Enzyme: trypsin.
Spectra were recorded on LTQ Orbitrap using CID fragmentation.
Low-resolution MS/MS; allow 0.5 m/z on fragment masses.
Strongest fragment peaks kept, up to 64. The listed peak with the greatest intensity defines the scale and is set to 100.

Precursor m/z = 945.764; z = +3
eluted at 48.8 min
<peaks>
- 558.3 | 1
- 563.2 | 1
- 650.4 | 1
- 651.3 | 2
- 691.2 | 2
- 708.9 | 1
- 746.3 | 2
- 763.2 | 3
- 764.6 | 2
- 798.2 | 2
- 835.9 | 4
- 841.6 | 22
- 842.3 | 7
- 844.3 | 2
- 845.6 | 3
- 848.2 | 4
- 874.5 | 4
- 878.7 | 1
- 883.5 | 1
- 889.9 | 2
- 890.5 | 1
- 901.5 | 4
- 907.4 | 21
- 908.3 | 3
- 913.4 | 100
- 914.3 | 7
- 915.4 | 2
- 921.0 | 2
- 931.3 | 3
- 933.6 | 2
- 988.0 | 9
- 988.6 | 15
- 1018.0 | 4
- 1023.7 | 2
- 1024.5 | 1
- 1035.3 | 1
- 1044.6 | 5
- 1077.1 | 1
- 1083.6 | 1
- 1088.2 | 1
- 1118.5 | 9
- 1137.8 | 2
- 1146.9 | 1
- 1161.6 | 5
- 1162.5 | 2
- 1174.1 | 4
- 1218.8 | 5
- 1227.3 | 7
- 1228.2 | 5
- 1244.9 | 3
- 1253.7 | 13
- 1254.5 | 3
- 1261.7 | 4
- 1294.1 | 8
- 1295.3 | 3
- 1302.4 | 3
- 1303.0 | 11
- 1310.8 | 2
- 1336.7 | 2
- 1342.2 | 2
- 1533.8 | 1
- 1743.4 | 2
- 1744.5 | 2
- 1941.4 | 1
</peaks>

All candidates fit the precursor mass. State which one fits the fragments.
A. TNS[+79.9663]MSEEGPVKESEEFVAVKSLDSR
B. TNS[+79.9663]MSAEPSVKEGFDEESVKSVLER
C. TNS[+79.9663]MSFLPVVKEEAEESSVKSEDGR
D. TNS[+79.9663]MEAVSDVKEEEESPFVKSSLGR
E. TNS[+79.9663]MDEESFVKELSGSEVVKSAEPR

Which one? C, TNS[+79.9663]MSFLPVVKEEAEESSVKSEDGR. b and y ions that find a matching peak: 7 for A, 5 for B, 13 for C, 6 for D and 4 for E.

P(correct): 0.85
Other candidates: T[+79.9663]NSMSFLPVVKEEAEESSVKSEDGR (prob. 0.05); TNSMS[+79.9663]FLPVVKEEAEESSVKSEDGR (prob. 0.05)
Explained peaks for the first candidate: 841.6 y(23)-H3PO4+++, 889.9 y(16)++, 913.4 precursor-H3PO4+++, 988.0 y(18)++, 1044.6 y(19)++, 1118.5 y(20)++, 1161.6 y(21)++, 1227.3 y(22)++, 1244.9 b(22)++, 1253.7 b(23)-H3PO4++, 1261.7 y(23)-H3PO4++, 1303.0 b(23)++, 1310.8 y(23)++